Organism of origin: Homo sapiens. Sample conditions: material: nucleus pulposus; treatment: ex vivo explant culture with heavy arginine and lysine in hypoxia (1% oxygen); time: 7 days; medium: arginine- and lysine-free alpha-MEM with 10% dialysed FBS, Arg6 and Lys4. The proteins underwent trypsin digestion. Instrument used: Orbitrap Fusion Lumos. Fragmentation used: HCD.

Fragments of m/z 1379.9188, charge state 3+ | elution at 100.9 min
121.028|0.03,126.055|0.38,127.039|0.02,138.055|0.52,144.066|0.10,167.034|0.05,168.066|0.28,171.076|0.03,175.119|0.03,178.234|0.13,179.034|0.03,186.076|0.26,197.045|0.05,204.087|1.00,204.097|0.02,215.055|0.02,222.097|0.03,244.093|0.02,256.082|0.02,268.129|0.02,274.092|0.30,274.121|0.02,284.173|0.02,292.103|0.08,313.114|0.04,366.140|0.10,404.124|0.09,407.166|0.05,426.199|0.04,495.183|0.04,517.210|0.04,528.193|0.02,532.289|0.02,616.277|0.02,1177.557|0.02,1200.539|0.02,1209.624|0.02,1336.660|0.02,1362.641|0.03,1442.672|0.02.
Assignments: none
Assignment: unassigned